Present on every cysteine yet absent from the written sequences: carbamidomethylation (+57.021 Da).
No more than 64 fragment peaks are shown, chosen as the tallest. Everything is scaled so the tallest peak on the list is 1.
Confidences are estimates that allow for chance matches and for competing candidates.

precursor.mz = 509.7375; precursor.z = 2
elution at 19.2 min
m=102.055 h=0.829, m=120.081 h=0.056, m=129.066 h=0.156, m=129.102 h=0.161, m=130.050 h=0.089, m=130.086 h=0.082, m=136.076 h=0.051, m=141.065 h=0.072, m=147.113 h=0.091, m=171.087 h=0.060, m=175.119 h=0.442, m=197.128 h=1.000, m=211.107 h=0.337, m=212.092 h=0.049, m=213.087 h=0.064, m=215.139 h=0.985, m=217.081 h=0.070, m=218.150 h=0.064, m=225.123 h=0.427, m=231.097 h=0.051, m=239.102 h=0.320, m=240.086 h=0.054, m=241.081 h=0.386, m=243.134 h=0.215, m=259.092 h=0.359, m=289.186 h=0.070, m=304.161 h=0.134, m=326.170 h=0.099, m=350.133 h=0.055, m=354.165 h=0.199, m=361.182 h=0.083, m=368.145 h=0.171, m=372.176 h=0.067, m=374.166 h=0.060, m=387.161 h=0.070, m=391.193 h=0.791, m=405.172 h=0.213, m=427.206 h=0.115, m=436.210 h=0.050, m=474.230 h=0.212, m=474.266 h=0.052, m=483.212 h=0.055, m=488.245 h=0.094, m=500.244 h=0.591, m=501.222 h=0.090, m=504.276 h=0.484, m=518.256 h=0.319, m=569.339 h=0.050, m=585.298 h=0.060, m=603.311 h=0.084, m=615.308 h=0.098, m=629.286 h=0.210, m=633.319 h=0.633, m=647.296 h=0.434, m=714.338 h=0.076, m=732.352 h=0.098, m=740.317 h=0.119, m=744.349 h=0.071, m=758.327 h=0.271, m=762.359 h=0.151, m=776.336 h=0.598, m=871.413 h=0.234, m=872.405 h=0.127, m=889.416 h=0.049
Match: EELQEDGAK (fairly confident) or EELEQDGAK (doubtful)
Two adjacent residues could be the other way round.
Modifications: none
Precursor mass error: -1.0 ppm
Backbone bonds with an ion: 6 of 8
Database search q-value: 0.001
From protein: Single-strand DNA endonuclease ASTE1 (ASTE1, Q2TB18)
Position in protein: 507-515
Protein's organism: Homo sapiens
Peak annotations (top candidate): 102.055 (a1) | 129.102 (y1-H2O) | 130.086 (y1-NH3) | 147.113 (y1) | 218.150 (y2) | 231.097 (a2) | 241.081 (b2-H2O) | 259.092 (b2) | 354.165 (b3-H2O) | 372.176 (b3) | 436.210 (y8-H2O(2+)) | 483.212 (b4-NH3) | 501.222 (precursor-NH3(2+)) | 629.286 (b5) | 647.296 (y6) | 871.413 (y8-H2O) | 872.405 (y8-NH3) | 889.416 (y8)

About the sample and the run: Species of origin: Homo sapiens. The proteins were cleaved with trypsin. Acquisition details: instrument Q Exactive, fragmentation HCD.